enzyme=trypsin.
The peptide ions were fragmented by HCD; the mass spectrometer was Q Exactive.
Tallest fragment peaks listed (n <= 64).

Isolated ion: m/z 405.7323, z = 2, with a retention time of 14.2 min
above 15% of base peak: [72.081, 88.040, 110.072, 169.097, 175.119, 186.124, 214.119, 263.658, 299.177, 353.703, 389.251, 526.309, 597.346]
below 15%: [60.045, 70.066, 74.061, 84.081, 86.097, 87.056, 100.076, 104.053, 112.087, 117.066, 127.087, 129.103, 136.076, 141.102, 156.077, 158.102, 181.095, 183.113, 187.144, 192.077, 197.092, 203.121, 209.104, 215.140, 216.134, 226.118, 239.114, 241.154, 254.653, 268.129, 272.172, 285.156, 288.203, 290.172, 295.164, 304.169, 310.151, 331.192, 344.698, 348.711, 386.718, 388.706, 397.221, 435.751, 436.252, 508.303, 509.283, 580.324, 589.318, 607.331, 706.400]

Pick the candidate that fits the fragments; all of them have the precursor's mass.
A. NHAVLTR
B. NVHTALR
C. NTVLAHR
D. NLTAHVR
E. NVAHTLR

E, peptide NVAHTLR.

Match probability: 99%
Marked peaks:
m/z 186.124: a2
m/z 72.081: Imm-V
m/z 597.346: y5
m/z 214.119: b2
m/z 526.309: y4
m/z 263.658: y4++
m/z 110.072: Imm-H
m/z 175.119: y1
m/z 389.251: y3
m/z 299.177: y5++
m/z 74.061: Imm-T
m/z 209.104: int. AH
m/z 254.653: y4-H2O++
m/z 290.172: y5-H2O++
m/z 86.097: Imm-L/I
m/z 87.056: a1
m/z 285.156: b3
m/z 288.203: y2
m/z 348.711: y6++
m/z 310.151: int. AHT
m/z 197.092: b2-NH3
m/z 508.303: y4-H2O
m/z 239.114: int. HT
m/z 397.221: p-NH3++
m/z 268.129: b3-NH3
m/z 112.087: Imm-R-NH3
m/z 187.144: int. TL-CO
m/z 509.283: y4-NH3
m/z 580.324: y5-NH3
m/z 215.140: int. TL